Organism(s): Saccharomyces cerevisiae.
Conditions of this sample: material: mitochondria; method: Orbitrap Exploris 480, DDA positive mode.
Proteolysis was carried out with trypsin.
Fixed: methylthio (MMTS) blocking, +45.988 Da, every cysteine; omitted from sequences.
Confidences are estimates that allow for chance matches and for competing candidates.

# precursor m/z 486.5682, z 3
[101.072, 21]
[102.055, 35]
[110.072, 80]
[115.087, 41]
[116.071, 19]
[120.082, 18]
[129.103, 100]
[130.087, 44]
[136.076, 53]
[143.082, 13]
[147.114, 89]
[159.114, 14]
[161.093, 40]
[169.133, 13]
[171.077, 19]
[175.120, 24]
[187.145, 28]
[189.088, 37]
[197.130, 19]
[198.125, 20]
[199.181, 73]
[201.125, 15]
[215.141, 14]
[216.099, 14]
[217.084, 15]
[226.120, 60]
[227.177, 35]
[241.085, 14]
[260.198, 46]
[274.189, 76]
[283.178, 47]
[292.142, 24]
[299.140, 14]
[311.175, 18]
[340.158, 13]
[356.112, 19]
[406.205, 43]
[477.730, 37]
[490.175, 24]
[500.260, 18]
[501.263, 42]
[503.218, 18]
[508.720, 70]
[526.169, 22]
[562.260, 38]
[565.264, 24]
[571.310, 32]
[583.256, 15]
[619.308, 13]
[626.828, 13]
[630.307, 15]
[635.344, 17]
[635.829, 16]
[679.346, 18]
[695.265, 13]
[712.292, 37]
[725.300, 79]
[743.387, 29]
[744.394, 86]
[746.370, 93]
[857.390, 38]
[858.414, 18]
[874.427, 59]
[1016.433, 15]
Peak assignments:
* 110.072 = immonium H
* 129.103 = y1-H2O
* 130.087 = y1-NH3
* 147.114 = y1
* 161.093 = y3^2+
* 216.099 = b3
* 292.142 = PGH internal
* 311.175 = b4-H2O
* 508.720 = y10^2+
* 565.264 = y11^2+
* 725.300 = y7
* 1016.433 = y10
Sequence: GGTILPGHPTCGSSK - 90%
Modifications: only the fixed ones
Chemical formula: C60H100N18O20S2
Precursor error: +1.7 ppm
Share of listed intensity explained: 28%
Backbone bonds with an ion: 6 of 14
From protein: Dihydroxy-acid dehydratase, mitochondrial (ILV3, P39522)
Residues: 166-180
Protein's organism: Saccharomyces cerevisiae
Measured neutral mass: 1456.683 Da
Order not shown by the fragments: G1-T3, P6-H8, P9-G12